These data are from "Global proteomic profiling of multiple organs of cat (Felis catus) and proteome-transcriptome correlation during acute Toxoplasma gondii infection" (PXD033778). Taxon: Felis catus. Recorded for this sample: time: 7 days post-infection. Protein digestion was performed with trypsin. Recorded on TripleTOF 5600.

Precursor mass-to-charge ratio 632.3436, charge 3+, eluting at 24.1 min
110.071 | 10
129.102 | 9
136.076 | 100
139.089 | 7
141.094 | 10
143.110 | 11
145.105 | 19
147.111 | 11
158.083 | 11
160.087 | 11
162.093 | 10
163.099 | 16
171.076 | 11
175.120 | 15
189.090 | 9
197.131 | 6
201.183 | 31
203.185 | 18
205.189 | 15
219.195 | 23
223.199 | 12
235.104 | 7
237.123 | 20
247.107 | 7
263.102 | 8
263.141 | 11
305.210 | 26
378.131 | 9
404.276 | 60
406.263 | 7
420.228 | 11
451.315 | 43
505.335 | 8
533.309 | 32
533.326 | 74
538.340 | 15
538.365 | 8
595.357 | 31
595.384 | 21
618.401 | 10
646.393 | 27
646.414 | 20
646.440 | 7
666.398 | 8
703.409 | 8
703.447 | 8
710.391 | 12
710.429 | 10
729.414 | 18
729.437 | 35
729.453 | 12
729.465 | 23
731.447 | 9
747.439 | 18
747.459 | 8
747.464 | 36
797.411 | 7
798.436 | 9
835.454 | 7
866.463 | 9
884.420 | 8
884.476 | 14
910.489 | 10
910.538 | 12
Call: (+304.21)-VEITYTSSDGSK(+304.21)
Confidence: 99%
Chemical formula: C68[13C]14H135N19[15N]2O29
Monoisotopic mass: 1894.0145 Da
Mass error: -2.9 ppm
Explained intensity: 39%
Bonds covered: 8 of 11
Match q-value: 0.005
Residues the ladder does not order: Y5-T6, D9-G10
Peak assignments:
- 451.32: y1
- 538.34: y2
- 710.39: y4
- 884.48: y6
- 404.28: b1
- 533.33: b2
- 646.41: b3
- 747.46: b4
- 866.46: y6-H2O
- 729.44: b4-H2O
- 505.34: a2
- 618.40: a3
- 136.08: immonium Y
- 305.21: tag ion